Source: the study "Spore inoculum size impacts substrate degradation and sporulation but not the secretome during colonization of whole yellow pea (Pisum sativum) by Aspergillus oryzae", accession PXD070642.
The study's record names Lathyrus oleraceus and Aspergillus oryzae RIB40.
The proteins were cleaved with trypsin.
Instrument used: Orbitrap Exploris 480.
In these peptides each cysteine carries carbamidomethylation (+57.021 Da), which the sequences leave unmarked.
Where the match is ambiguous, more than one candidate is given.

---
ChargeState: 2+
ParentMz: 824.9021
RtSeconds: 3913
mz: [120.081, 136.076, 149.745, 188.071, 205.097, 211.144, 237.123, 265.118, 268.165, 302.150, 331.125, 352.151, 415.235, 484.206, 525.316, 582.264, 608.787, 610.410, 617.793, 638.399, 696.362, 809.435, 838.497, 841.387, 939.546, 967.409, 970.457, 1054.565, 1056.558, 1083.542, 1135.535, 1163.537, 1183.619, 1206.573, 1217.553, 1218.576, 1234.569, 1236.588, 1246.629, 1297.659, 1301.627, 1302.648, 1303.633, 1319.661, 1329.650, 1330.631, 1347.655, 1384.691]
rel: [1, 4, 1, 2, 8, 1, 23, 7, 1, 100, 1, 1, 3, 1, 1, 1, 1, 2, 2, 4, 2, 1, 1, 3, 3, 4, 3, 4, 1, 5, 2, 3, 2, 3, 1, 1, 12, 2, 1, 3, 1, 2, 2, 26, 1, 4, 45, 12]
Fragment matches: 136.08 [Imm-Y], 205.10 [y1], 211.14 [LP internal], 237.12 [a2], 265.12 [b2], 268.17 [PVA internal], 302.15 [y2], 331.13 [SNE internal], 352.15 [b3], 415.24 [y3], 484.21 [b8^2], 582.26 [b10^2], 608.79 [b11-H2O^2], 617.79 [b11^2], 838.50 [y7], 939.55 [y8], 967.41 [b8], 1054.57 [y9], 1135.54 [a10], 1163.54 [b10], 1183.62 [y10], 1206.57 [a11], 1217.55 [b11-NH3], 1234.57 [b11], 1297.66 [y11], 1319.66 [a12], 1329.65 [b12-H2O], 1330.63 [b12-NH3], 1347.66 [b12], 1384.69 [y12]
Call: TYSNEDTRPVALPW, very high, 99%
Modified residues: none | Chemical formula: C74H109N19O24 | Theoretical neutral mass: 1647.7893 Da | Precursor error: +0.2 ppm | Explained intensity: 89% | Bond coverage: 11 of 13 | Protein's organism: Aspergillus oryzae | Neutral mass: 1647.790 Da | Peptide ends: one end was not made by the enzyme | Order taken from the database: T1-Y2, P9-V10